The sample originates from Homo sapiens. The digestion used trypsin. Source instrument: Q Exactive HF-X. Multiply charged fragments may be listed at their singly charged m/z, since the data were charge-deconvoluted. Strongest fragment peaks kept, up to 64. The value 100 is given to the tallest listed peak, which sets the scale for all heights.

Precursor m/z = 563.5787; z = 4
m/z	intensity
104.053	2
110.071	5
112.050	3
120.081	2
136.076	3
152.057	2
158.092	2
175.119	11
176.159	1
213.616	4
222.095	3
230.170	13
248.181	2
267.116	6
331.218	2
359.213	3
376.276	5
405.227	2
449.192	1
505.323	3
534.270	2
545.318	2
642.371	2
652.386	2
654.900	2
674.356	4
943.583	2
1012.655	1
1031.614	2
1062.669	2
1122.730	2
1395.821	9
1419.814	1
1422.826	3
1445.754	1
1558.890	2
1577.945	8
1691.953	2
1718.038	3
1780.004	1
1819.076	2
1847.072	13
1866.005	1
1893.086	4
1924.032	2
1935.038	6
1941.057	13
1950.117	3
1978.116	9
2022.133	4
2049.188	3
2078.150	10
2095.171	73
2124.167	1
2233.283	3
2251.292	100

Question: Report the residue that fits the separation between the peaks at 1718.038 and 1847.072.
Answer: The two peaks differ by 129.034; this matches glutamate (E), residue mass 129.043.

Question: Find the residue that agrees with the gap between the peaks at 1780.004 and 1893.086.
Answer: Gap: 113.082 | Match: leucine or isoleucine (L/I) | Residue mass: 113.084

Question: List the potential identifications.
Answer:
* [TMT6plex]-EISDK[TMT6plex]ISK[TMT6plex]EEMVR (secure)

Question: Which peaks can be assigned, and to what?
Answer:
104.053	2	immonium M
110.071	5	none
112.050	3	none
120.081	2	none
136.076	3	none
152.057	2	none
158.092	2	y1-NH3
175.119	11	y1
176.159	1	none
213.616	4	none
222.095	3	none
230.170	13	tag ion
248.181	2	none
267.116	6	none
331.218	2	a1
359.213	3	b1
376.276	5	none
405.227	2	y3
449.192	1	none
505.323	3	none
534.270	2	y4
545.318	2	none
642.371	2	none
652.386	2	none
654.900	2	none
674.356	4	b4
943.583	2	none
1012.655	1	none
1031.614	2	b5
1062.669	2	none
1122.730	2	none
1395.821	9	none
1419.814	1	none
1422.826	3	none
1445.754	1	none
1558.890	2	none
1577.945	8	y9
1691.953	2	none
1718.038	3	b9
1780.004	1	y11
1819.076	2	a10
1847.072	13	b10
1866.005	1	none
1893.086	4	y12
1924.032	2	none
1935.038	6	none
1941.057	13	none
1950.117	3	a11
1978.116	9	b11
2022.133	4	none
2049.188	3	none
2078.150	10	none
2095.171	73	none
2124.167	1	none
2233.283	3	none
2251.292	100	precursor

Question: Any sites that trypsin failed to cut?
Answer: 2 found, after K5 and K8.